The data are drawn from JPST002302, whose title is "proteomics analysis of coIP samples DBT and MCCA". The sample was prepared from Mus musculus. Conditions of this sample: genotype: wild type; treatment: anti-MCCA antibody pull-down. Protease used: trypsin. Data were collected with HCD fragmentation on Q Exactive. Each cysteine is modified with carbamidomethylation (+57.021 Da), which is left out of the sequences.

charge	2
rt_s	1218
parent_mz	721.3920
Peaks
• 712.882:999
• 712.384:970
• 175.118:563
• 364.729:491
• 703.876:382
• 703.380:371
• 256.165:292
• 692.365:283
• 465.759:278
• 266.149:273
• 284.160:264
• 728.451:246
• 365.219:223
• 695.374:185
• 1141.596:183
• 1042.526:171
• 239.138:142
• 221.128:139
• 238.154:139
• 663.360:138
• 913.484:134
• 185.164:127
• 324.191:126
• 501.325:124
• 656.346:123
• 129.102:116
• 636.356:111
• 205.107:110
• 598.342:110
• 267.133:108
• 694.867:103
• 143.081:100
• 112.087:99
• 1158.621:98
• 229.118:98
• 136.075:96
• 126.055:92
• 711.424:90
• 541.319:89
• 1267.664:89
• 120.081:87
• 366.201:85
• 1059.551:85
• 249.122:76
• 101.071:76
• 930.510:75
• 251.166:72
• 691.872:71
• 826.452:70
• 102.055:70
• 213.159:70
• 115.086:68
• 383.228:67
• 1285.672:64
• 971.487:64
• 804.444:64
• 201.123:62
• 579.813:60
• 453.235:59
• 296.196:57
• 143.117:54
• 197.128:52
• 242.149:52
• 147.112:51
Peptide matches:
1. (ac)-QLVESDINGLRR [less likely]
2. (ac)-QLVESDLNGLRR [less likely]
I/L variants: identical fragment masses.
Explained peaks for the first candidate:
101.071	immonium Q
102.055	immonium E
112.087	immonium R-NH3
143.081	a1
175.118	y1
185.164	LV-CO internal
201.123	VE-CO internal
213.159	LV internal
229.118	VE internal
256.165	a2
266.149	b2-H2O
267.133	b2-NH3
284.160	b2
364.729	y6++
365.219	b3-H2O
366.201	b3-NH3
383.228	b3
465.759	y8++
501.325	y4
579.813	y10++
598.342	y5-NH3
636.356	y11++
711.424	y6-NH3
712.384	prec-H2O++
712.882	prec-NH3++
728.451	y6
826.452	y7-NH3
913.484	y8-NH3
930.510	y8
1042.526	y9-NH3
1059.551	y9
1141.596	y10-NH3
1158.621	y10
1267.664	b11